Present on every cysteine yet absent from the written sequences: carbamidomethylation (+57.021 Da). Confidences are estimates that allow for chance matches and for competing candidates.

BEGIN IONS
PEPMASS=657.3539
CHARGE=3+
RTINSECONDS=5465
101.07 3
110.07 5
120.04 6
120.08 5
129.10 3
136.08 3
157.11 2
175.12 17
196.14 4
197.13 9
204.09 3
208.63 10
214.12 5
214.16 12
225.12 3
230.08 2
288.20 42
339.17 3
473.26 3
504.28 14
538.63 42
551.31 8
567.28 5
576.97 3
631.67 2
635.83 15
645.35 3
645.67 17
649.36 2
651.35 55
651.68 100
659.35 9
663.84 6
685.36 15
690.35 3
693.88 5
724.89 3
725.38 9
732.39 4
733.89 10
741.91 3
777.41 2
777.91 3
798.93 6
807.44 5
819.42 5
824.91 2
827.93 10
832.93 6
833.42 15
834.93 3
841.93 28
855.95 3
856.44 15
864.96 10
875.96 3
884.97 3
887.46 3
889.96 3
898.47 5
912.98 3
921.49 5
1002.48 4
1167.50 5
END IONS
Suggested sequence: QLDNIVGERGRLDSELR (confidence 0.99)
Calculated monoisotopic mass: 1969.0341 Da; Mass error: +2.9 ppm; Backbone bonds with an ion: 11 of 16; Protein match: Keratin, type II cytoskeletal 6B (KRT6B, P04259); Protein positions: 224-240; Organism: Homo sapiens; Neutral mass: 1969.040 Da; Stretches of unproven order: N4-I5, V6-E8, G10-R11, L12-D13
Ions assigned:
175.12: y1
288.20: y2
504.28: y4
732.39: y6
473.26: y8++
551.31: y9++
693.88: y12++
807.44: y14++
538.63: y14+++
864.96: y15++
576.97: y15+++
921.49: y16++
733.89: b13++
777.41: b14++
841.93: b15++
898.47: b16++
157.11: y1-H2O
635.83: y11-NH3++
685.36: y12-NH3++
741.91: y13-NH3++
798.93: y14-NH3++
855.95: y15-H2O++
856.44: y15-NH3++
912.98: y16-NH3++
225.12: b2-NH3
339.17: b3-H2O
567.28: b5-NH3
724.89: b13-H2O++
725.38: b13-NH3++
832.93: b15-H2O++
833.42: b15-NH3++
889.96: b16-NH3++
101.07: a1
214.16: a2
651.35: p-H2O+++
651.68: p-NH3+++
230.08: internal DN

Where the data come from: In terms of species, the sample is from Homo sapiens. Conditions of this sample: material: stimulated saliva; extract: LysC and trypsin digest; method: nano-LC C18 reversed phase, Q Exactive HF, top12 DDA HCD. Protease used: trypsin. For these spectra the fragmentation method was HCD.